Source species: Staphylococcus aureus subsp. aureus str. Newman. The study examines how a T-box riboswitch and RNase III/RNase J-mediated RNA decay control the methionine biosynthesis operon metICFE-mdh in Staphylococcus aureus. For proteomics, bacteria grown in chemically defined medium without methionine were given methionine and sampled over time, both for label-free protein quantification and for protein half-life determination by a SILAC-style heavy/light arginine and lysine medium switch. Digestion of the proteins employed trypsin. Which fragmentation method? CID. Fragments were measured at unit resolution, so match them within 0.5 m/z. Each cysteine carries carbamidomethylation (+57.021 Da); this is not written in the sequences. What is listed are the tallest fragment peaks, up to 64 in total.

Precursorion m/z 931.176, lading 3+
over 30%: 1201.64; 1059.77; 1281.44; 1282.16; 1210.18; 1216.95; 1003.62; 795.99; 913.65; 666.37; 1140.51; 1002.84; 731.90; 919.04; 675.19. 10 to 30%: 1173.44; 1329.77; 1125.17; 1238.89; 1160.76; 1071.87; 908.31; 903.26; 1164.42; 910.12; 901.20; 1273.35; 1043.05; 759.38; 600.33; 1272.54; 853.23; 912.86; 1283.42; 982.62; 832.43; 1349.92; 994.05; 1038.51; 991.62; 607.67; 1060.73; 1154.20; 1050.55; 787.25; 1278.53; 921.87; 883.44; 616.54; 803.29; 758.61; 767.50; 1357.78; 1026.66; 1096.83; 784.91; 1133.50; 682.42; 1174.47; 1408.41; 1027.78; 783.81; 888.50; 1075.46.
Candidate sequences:
- LVEMVR(+10)PQLSSVIQPLYDIGAVGMR(+10), strong
Mods: a heavy SILAC label on R6 and a heavy SILAC label on R25; Chemical formula: C111[13C]12H207N25[15N]8O35S2; Monoisotopic mass: 2790.5039 Da; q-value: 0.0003; Measured neutral mass: 2790.506 Da; Stretches of unproven order: L1-V12, P15-L16, D18-I19, A21-V22, M24-R25
Interpreted peaks:
600.33 y6
666.37 b12-H2O++
675.19 b12++
731.90 b13++
795.99 b14++
901.20 b16++
982.62 b17++
991.62 y9
1096.83 b19++
1125.17 b20++
1201.64 y11
1210.18 b22++
1238.89 b23++
1329.77 y12
1349.92 b12